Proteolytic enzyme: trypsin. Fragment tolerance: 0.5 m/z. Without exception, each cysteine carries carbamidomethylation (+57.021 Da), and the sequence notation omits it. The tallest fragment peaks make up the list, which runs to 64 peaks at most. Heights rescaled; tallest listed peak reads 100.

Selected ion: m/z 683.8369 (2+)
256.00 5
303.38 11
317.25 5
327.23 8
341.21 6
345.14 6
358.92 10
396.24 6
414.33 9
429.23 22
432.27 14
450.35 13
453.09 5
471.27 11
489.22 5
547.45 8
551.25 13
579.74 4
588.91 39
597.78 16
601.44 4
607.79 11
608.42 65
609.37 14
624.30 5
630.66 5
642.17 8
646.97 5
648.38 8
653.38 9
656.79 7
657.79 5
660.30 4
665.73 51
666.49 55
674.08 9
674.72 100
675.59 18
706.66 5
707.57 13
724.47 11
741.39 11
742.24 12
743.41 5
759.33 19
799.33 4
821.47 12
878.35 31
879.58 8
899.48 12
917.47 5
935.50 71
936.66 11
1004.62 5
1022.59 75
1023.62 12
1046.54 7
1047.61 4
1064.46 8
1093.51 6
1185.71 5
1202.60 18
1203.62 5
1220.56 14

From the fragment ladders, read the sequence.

The neutral mass calculated from the precursor m/z 683.8369 and charge 2+ is 1365.659 Da.

y series, C-terminal residue first, counted from water plus a proton (19.018):
y? 303.38: +284.36 = a gap consistent with F + H, or H + M(+15.99), or K/Q + R
y? 450.35: +146.97 = F
y? 551.25: +100.90 = T
y? 608.42: +57.17 = G
y? 707.57: +99.15 = V
y? 821.47: +113.90 = N
y? 878.35: +56.88 = G
y? 935.50: +57.15 = G
y? 1022.59: +87.09 = S
End of the y ladder to MH+: 344.08 = a gap that this step does not resolve

b series from the N-terminal end, starting value H+ (1.007):
b? 345.14: +344.13 = a gap that this step does not resolve
b? 432.27: +87.13 = S
b? 489.22: +56.95 = G
b? 660.30: +171.08 = a gap consistent with G + N
b? 759.33: +99.03 = V
b? 1064.46: +305.13 = a gap that this step does not resolve
b? 1220.56: +156.10 = a gap consistent with R, or G + V
Last b -> MH+ - H2O (whole peptide): 128.10 = K/Q

Putting the steps together: [gap 344.13]SGGNVGTF[gap 156.10](K/Q). This is not a full sequence.

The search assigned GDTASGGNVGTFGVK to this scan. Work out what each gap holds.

The gap of 344.13 is GDTA, calculated 344.133.
The gap of 156.10 is GV, calculated 156.090.
Calculated mass 1365.652 Da; observed 1365.659 Da.

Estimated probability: 0.99
Peaks accounted for:
ion	m/z
y3+	303.38
y4+	450.35
y5+	551.25
y6+	608.42
y7+	707.57
y8+	821.47
y9+	878.35
y10+	935.50
y11+	1022.59
y12++	547.45
y13++	597.78
b4+	345.14
b5+	432.27
b6+	489.22
b8+	660.30
b9+	759.33
b12+	1064.46
b14+	1220.56
y11-H2O+	1004.62
y13-H2O++	588.91
b3-H2O+	256.00
b4-H2O+	327.23
b5-H2O+	414.33
b6-H2O+	471.27
b8-H2O+	642.17
b9-H2O+	741.39
b9-NH3+	742.24
b10-NH3+	799.33
b11-H2O+	899.48
b12-H2O+	1046.54
b14-H2O+	1202.60
a4+	317.25
parent-H2O++	674.72
y6+ 13C	609.37
b9-NH3+ 13C	743.41
y10+ 13C	936.66
y11+ 13C	1023.62
b12-H2O+ 13C	1047.61